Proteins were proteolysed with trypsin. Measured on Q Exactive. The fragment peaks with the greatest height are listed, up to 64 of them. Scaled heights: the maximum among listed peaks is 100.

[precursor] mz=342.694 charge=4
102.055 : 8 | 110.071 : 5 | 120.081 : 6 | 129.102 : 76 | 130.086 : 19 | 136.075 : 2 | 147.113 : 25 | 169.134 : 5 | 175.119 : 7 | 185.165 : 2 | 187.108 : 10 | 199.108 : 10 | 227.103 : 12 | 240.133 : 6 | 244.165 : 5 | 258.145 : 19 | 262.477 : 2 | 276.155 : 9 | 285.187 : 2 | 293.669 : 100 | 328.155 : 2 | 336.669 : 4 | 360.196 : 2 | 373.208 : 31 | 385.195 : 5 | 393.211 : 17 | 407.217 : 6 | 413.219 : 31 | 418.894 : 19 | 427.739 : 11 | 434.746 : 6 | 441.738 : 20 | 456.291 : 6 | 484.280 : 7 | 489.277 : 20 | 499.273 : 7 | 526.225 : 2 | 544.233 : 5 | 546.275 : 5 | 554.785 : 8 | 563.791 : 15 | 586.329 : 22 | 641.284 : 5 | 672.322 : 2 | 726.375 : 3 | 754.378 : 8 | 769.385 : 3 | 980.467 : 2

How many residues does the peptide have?
Number of residues: 11.

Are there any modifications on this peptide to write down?
No, nothing to report.

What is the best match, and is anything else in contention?
  IKEEERPLPEK (high, 99%)

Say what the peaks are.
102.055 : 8 E immonium | 110.071 : 5 n/a | 120.081 : 6 n/a | 129.102 : 76 y1-H2O | 130.086 : 19 y1-NH3 | 136.075 : 2 n/a | 147.113 : 25 y1 | 169.134 : 5 n/a | 175.119 : 7 n/a | 185.165 : 2 n/a | 187.108 : 10 y3²⁺ | 199.108 : 10 n/a | 227.103 : 12 n/a | 240.133 : 6 n/a | 244.165 : 5 n/a | 258.145 : 19 y2-H2O | 262.477 : 2 b6³⁺ | 276.155 : 9 y2 | 285.187 : 2 n/a | 293.669 : 100 n/a | 328.155 : 2 n/a | 336.669 : 4 n/a | 360.196 : 2 n/a | 373.208 : 31 y3 | 385.195 : 5 n/a | 393.211 : 17 b6²⁺ | 407.217 : 6 n/a | 413.219 : 31 n/a | 418.894 : 19 y10³⁺ | 427.739 : 11 n/a | 434.746 : 6 y7²⁺ | 441.738 : 20 b7²⁺ | 456.291 : 6 n/a | 484.280 : 7 n/a | 489.277 : 20 b8-H2O²⁺ | 499.273 : 7 y8²⁺ | 526.225 : 2 n/a | 544.233 : 5 int. EEER | 546.275 : 5 n/a | 554.785 : 8 y9-H2O²⁺ | 563.791 : 15 y9²⁺ | 586.329 : 22 n/a | 641.284 : 5 n/a | 672.322 : 2 n/a | 726.375 : 3 n/a | 754.378 : 8 n/a | 769.385 : 3 n/a | 980.467 : 2 n/a

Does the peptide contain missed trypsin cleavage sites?
1 missed, following K2.

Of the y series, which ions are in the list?
y1, y2, y3, y7, y8, y9 and y10.

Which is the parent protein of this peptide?
Potassium voltage-gated channel subfamily A member 1 (Kcna1, P16388), residues 137 to 147.